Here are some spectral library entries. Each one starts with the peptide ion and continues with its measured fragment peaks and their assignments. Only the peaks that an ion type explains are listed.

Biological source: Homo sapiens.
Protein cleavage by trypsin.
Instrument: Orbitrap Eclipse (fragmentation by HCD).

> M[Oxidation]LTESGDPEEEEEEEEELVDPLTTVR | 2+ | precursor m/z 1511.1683
175.12 : 10 y1
197.13 : 3 b2-CH4SO
227.10 : 3 internal PE
231.10 : 5 internal TE
233.13 : 13 a2
241.08 : 1 internal EE-H2O
259.09 : 2 internal EE
260.09 : 1 internal SGD
261.13 : 20 b2
274.19 : 2 y2
298.18 : 2 b3-CH4SO
344.16 : 5 b3-H2O
356.14 : 4 internal PEE
362.17 : 8 b3
375.23 : 7 y3
389.13 : 1 internal ESGD
473.21 : 4 b4-H2O
476.28 : 9 y4
485.19 : 5 internal PEEE
491.22 : 5 b4
560.24 : 2 b5-H2O
578.25 : 3 b5
589.37 : 1 y5
614.23 : 4 internal PEEEE
668.41 : 1 y6-H2O
686.30 : 4 b7-CH4SO
686.42 : 100 y6
732.28 : 5 b7-H2O
743.27 : 3 internal PEEEEE
750.30 : 11 b7
801.45 : 36 y7
900.52 : 13 y8
1013.60 : 10 y9
1041.44 : 2 b10-CH4SO
1105.43 : 1 b10
1128.02 : 2 y19-NH3^2+
1142.64 : 7 y10
1234.46 : 2 b11
1271.69 : 6 y11
1383.71 : 2 y12-NH3
1400.73 : 6 y12
1401.72 : 6 y12 isotope
1529.78 : 4 y13
1658.83 : 3 y14
1659.84 : 6 y14 isotope
1899.89 : 1 y16-NH3
1916.90 : 2 y16
2045.97 : 2 y17
2272.04 : 5 y19
Confidence: 99%